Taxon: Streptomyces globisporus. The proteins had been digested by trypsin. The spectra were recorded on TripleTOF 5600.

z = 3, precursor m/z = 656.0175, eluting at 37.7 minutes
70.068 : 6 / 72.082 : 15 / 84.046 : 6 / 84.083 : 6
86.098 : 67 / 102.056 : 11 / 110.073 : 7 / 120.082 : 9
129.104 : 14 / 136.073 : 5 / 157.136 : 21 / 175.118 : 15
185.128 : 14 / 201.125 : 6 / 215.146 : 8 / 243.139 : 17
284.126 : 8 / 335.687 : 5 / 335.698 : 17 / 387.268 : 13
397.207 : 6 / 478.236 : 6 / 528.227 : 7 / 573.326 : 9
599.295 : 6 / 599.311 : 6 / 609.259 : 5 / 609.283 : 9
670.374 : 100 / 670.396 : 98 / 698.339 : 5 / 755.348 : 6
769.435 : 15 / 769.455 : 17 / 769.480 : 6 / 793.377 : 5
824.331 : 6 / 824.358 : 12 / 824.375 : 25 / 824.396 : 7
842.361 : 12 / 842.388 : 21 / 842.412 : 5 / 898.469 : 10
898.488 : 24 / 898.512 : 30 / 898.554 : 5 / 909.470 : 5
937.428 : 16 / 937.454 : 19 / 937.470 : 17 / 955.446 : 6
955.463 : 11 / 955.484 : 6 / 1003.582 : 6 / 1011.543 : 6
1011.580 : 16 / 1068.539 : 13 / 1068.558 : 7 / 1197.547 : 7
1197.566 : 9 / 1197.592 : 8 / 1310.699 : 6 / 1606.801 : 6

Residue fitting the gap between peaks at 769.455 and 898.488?
The spacing of 129.033 matches glutamate (E), whose residue mass is 129.043.

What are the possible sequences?
#1 MTHASVAGSLLEVPADLVR | 99%

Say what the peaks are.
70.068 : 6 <Imm-P> / 72.082 : 15 <Imm-V> / 84.046 : 6 <none> / 84.083 : 6 <none>
86.098 : 67 <Imm-L/I> / 102.056 : 11 <Imm-E> / 110.073 : 7 <Imm-H> / 120.082 : 9 <none>
129.104 : 14 <none> / 136.073 : 5 <none> / 157.136 : 21 <none> / 175.118 : 15 <y1>
185.128 : 14 <none> / 201.125 : 6 <internal SL> / 215.146 : 8 <none> / 243.139 : 17 <y4-NH3++>
284.126 : 8 <internal PAD> / 335.687 : 5 <none> / 335.698 : 17 <y6++> / 387.268 : 13 <y3>
397.207 : 6 <internal EVPA> / 478.236 : 6 <b10++> / 528.227 : 7 <b5> / 573.326 : 9 <y5>
599.295 : 6 <b12++> / 599.311 : 6 <none> / 609.259 : 5 <none> / 609.283 : 9 <b6-H2O>
670.374 : 100 <y13++> / 670.396 : 98 <y6> / 698.339 : 5 <b7> / 755.348 : 6 <b8>
769.435 : 15 <none> / 769.455 : 17 <y7> / 769.480 : 6 <none> / 793.377 : 5 <none>
824.331 : 6 <none> / 824.358 : 12 <none> / 824.375 : 25 <b9-H2O> / 824.396 : 7 <none>
842.361 : 12 <none> / 842.388 : 21 <b9> / 842.412 : 5 <none> / 898.469 : 10 <none>
898.488 : 24 <y8> / 898.512 : 30 <none> / 898.554 : 5 <none> / 909.470 : 5 <none>
937.428 : 16 <none> / 937.454 : 19 <b10-H2O> / 937.470 : 17 <none> / 955.446 : 6 <none>
955.463 : 11 <b10> / 955.484 : 6 <none> / 1003.582 : 6 <none> / 1011.543 : 6 <none>
1011.580 : 16 <y9> / 1068.539 : 13 <none> / 1068.558 : 7 <b11> / 1197.547 : 7 <none>
1197.566 : 9 <none> / 1197.592 : 8 <b12> / 1310.699 : 6 <none> / 1606.801 : 6 <none>

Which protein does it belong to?
Cystathionine gamma-lyase (EC) (SGL43_05319, A0ABN8V678), residues 357 to 375; number of other genes with the same peptide: 1.

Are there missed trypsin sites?
No, none.

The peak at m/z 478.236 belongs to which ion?
m/z 478.236 represents b10++, namely the first 10 residues (MTHASVAGSL), charge 2+.

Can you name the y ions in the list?
y1, y3, y5, y6, y7, y8, y9 and y13.